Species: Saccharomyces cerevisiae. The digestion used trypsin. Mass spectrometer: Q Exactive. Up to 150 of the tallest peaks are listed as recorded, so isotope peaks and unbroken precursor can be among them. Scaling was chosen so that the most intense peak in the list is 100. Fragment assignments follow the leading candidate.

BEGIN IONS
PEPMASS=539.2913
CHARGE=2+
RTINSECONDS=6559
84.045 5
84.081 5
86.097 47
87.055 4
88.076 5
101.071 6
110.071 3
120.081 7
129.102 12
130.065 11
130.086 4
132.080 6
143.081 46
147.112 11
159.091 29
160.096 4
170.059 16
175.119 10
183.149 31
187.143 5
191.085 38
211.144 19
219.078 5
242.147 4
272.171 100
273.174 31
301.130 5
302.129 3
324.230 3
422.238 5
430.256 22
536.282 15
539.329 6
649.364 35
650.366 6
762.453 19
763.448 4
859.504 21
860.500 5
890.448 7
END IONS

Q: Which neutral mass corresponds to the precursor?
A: In daltons, 1076.568, from (m/z − 1.00728) × 2.

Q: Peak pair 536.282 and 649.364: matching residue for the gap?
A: Observed difference: 113.082. Matching residue: leucine or isoleucine (L/I). Residue mass: 113.084.

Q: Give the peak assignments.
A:
147.112	y1 +K
422.238	y3 +FQ
536.282	y4 +N
649.364	y5 +I
762.453	y6 +L
859.504	y7 +P
430.256	y7++
219.078	b2 +SM
129.102	y1-H2O
130.086	y1-NH3
191.085	a2
183.149	int. PL-CO
211.144	int. PL
324.230	int. PLI
84.045	immonium Q-NH3
84.081	immonium K-NH3
86.097	immonium L/I
87.055	immonium N
101.071	immonium Q
120.081	immonium F
650.366	y5 isotope
860.500	y7 isotope

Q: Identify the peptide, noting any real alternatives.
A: SMPLINFQK (prob. 0.99)

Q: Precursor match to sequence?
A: Error -0.7 ppm vs. calculated m/z 539.2917.